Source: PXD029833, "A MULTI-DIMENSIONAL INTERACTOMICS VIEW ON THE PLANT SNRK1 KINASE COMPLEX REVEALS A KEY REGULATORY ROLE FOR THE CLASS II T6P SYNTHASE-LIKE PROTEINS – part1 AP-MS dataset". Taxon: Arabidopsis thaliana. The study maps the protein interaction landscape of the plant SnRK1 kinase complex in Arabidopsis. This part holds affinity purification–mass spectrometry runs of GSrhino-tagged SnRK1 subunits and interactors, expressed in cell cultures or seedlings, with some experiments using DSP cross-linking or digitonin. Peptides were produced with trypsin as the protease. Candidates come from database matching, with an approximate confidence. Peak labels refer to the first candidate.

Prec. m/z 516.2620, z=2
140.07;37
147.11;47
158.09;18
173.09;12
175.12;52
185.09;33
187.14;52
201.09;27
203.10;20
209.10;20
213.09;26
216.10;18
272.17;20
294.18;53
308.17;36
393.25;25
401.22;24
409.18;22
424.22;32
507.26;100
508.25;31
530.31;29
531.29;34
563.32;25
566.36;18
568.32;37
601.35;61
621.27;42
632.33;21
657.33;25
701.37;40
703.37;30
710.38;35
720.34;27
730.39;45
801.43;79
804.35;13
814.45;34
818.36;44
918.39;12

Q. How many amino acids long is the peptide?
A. A total of 9 residues.

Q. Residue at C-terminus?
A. K (lysine).

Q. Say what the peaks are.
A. {"147.11": "y1", "173.09": "int(TA)", "201.09": "int(AE)", "203.10": "a2", "209.10": "int(AH)", "213.09": "b2-H2O", "294.18": "y2", "308.17": "int(AHV)", "393.25": "y3", "401.22": "y7²⁺", "409.18": "int(AEAH)", "507.26": "prec-H2O²⁺", "530.31": "y4", "601.35": "y5", "621.27": "b6-H2O", "720.34": "b7-H2O", "730.39": "y6", "801.43": "y7"}

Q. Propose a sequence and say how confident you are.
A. ETAEAHVFK 0.99

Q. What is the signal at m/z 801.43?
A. Ion: y7. m/z: 801.43. Corresponds to the last 7 residues (AEAHVFK), charge 1+.

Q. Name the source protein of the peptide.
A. 17.8 kDa class I heat shock protein (HSP17.8, Q9LNW0), residues 54 to 62 (shared; other genes: 3).